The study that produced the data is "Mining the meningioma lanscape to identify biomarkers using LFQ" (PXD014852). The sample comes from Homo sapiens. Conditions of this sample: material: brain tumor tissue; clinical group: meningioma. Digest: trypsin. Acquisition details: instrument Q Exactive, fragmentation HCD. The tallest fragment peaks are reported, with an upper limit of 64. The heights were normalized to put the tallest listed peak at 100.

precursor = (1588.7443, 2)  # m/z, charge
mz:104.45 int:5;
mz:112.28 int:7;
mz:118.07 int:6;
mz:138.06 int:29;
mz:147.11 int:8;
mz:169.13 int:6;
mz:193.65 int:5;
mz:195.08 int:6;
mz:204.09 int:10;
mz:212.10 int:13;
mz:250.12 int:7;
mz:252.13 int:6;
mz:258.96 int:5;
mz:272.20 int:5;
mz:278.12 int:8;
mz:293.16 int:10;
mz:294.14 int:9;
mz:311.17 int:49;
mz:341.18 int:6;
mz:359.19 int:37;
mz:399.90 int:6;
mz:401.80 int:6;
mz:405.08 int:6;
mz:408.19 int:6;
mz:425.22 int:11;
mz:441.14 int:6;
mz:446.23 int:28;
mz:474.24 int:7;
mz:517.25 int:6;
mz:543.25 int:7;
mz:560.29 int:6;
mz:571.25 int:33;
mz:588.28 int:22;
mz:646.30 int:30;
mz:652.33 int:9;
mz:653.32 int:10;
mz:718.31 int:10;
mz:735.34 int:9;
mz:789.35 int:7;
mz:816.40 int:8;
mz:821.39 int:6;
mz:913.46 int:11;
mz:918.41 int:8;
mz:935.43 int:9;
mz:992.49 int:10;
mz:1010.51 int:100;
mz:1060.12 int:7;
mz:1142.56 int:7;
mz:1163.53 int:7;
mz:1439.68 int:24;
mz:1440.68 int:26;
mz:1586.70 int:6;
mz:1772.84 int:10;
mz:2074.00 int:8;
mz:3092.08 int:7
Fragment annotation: [(147.11, "y1"), (359.19, "y3"), (446.23, "y4"), (517.25, "y5"), (646.30, "y6"), (816.40, "y8"), (913.46, "y9"), (1010.51, "y10"), (1439.68, "y14"), (1772.84, "y17"), (212.10, "b2"), (311.17, "b3"), (425.22, "b4"), (588.28, "b5"), (735.34, "b6"), (935.43, "b8"), (1163.53, "b10"), (341.18, "y3-H2O"), (992.49, "y10-H2O"), (195.08, "b2-NH3"), (293.16, "b3-H2O"), (294.14, "b3-NH3"), (408.19, "b4-NH3"), (571.25, "b5-NH3"), (718.31, "b6-NH3"), (789.35, "b7-NH3"), (918.41, "b8-NH3"), (250.12, "NY-CO internal"), (252.13, "PPG internal"), (278.12, "NY internal"), (474.24, "PVNY internal"), (1440.68, "y14 isotope")]
Rank 1: NPVNYFAEVEQIAFDPSNMPPGIEASPDK
Match probability: 99%
Elemental formula: C142H210N34O47S; Calculated mass: 3175.4808 Da; Error: -2.1 ppm; Explained intensity: 75%; Backbone bonds with an ion: 17 of 28; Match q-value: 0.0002; Protein match: Catalase (CAT, P04040); Protein positions: 321-349; Precursor neutral mass: 3175.474 Da